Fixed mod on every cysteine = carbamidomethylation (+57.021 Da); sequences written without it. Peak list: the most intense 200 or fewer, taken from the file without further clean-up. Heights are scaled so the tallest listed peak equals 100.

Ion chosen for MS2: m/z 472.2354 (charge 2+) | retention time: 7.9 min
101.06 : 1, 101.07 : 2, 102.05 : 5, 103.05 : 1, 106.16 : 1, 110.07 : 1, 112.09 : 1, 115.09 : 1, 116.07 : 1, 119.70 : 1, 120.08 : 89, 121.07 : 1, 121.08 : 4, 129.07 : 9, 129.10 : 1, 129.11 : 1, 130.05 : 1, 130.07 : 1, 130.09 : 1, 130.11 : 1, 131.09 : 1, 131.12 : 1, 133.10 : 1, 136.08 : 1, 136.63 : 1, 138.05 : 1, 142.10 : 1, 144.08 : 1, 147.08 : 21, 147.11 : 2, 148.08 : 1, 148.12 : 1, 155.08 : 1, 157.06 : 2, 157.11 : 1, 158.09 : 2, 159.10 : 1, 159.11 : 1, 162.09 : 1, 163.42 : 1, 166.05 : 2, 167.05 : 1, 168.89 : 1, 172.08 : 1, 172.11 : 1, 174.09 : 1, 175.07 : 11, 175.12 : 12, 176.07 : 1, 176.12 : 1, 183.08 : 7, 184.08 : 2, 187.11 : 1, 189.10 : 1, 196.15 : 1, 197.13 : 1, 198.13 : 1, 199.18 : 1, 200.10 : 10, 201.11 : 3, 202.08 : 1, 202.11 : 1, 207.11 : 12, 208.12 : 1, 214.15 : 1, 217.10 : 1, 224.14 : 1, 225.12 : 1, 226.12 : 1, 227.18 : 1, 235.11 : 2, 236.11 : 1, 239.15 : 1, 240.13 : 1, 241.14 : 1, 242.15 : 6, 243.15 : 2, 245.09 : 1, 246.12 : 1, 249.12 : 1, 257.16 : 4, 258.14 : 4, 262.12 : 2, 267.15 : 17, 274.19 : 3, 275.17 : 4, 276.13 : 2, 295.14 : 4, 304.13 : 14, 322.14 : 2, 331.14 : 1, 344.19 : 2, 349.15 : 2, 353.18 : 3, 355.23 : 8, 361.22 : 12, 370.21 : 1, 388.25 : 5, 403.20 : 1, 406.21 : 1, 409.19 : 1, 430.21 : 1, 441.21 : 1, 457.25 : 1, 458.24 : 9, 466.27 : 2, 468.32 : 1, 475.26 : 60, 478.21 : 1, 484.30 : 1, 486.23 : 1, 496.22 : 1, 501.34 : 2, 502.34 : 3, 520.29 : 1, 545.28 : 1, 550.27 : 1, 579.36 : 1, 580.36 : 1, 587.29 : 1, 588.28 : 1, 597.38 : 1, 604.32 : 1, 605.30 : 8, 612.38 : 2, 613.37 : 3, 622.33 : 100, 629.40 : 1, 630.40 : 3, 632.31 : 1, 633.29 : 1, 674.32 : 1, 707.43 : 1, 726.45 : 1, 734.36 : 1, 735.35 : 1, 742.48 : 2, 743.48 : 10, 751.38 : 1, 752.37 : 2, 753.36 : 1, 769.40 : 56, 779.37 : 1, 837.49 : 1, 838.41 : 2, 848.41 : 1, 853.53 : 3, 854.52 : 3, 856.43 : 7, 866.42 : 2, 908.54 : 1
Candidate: SSFFNSVR (99%)
Molecular formula: C42H62N12O13
Theoretical neutral mass: 942.4559 Da
Precursor mass error: +0.3 ppm
Bond coverage: 7 of 7
Order taken from the database: none
What each peak is:
175.12: y1+ +R
274.19: y2+ +V
361.22: y3+ +S
475.26: y4+ +N
622.33: y5+ +F
769.40: y6+ +F
856.43: y7+ +S
175.07: b2+ +SS
322.14: b3+ +F
157.11: y1-H2O+
158.09: y1-NH3+
257.16: y2-NH3+
344.19: y3-NH3+
457.25: y4-H2O+
458.24: y4-NH3+
604.32: y5-H2O+
605.30: y5-NH3+
752.37: y6-NH3+
838.41: y7-H2O+
157.06: b2-H2O+
304.13: b3-H2O+
147.08: a2+
159.11: internal SV-CO
174.09: internal NS-CO
187.11: internal SV
202.08: internal NS
207.11: internal SF-CO
217.10: internal SF-H2O
235.11: internal SF
262.12: internal FN
267.15: internal FF-CO
295.14: internal FF
331.14: internal FNS-H2O
349.15: internal FNS
409.19: internal FFN
496.22: internal SFFN
112.09: imm(R-NH3)
120.08: imm(F)
129.11: imm(R)
121.08: imm(F) M+1
148.08: a2+ M+1
176.07: b2+ M+1
176.12: y1+ M+1
208.12: internal SF-CO M+1
236.11: internal SF M+1
Another precursor seems to contribute: AQLQLLQK/2 at m/z 471.29, with y1+ 147.11, b2+ 200.10, y2+ 275.17, y3+ 388.25, y4+ 501.34, y5+ 629.40, y6+ 742.48

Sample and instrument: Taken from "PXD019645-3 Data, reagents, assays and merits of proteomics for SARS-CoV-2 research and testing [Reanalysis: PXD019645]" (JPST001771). Experimental condition: material: cells. Proteolytic enzyme: trypsin. Source instrument: Orbitrap Fusion Lumos.